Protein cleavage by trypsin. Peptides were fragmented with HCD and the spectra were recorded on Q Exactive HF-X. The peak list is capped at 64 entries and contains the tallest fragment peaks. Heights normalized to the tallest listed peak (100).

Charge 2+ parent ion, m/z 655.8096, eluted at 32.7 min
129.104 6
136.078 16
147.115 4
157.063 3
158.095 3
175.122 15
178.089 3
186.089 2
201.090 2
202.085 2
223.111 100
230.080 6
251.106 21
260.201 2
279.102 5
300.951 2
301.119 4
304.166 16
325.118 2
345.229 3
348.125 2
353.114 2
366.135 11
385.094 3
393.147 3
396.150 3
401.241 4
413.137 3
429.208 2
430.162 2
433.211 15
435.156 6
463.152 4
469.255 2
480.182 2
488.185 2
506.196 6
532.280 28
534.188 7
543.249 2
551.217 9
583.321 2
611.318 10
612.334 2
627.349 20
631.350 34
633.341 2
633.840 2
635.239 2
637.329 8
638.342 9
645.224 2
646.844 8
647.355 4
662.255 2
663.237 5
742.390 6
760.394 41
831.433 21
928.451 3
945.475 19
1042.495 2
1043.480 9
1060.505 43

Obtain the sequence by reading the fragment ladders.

With m/z 655.8096 and charge 2+, the precursor has a neutral mass of 1309.605 Da.

y ions: C-terminus first, starting mass water plus a proton (19.018):
y1 175.122: +156.104 = R
y2 304.166: +129.044 = E
y3 433.211: +129.045 = E
y4 532.280: +99.069 = V
y5 631.350: +99.070 = V
y6 760.394: +129.044 = E
y7 831.433: +71.039 = A
y8 945.475: +114.042 = N
y9 1060.505: +115.030 = D
Last y -> MH+ (whole peptide): 250.11 = a gap that fits S + Y (order open)

b series | from N-terminus | start H+ (1.007):
b2 251.106: +250.099 = a gap that fits S + Y (order open)
b3 366.135: +115.029 = D
b4 480.182: +114.047 = N
b5 551.217: +71.035 = A

Result: {250.099}DNAEVVEER, incomplete where a mass is shown.

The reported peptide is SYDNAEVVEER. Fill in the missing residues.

Gap 250.099 -> SY (250.095)
The peptide's calculated mass is 1309.579 Da.

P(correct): 0.99
Ion assignments: [(136.078, "imm(Y)"), (158.095, "y(1)-NH3"), (175.122, "y(1)"), (186.089, "internal NA"), (201.090, "internal AE"), (202.085, "internal DN-CO"), (223.111, "a(2)"), (230.080, "internal DN"), (251.106, "b(2)"), (279.102, "internal YD"), (301.119, "internal DNA"), (304.166, "y(2)"), (348.125, "b(3)-H2O"), (366.135, "b(3)"), (393.147, "internal YDN"), (430.162, "internal DNAE"), (433.211, "y(3)"), (463.152, "b(4)-NH3"), (480.182, "b(4)"), (532.280, "y(4)"), (534.188, "b(5)-NH3"), (551.217, "b(5)"), (631.350, "y(5)"), (662.255, "b(6)-H2O"), (663.237, "b(6)-NH3"), (742.390, "y(6)-H2O"), (760.394, "y(6)"), (831.433, "y(7)"), (928.451, "y(8)-NH3"), (945.475, "y(8)"), (1042.495, "y(9)-H2O"), (1043.480, "y(9)-NH3"), (1060.505, "y(9)")]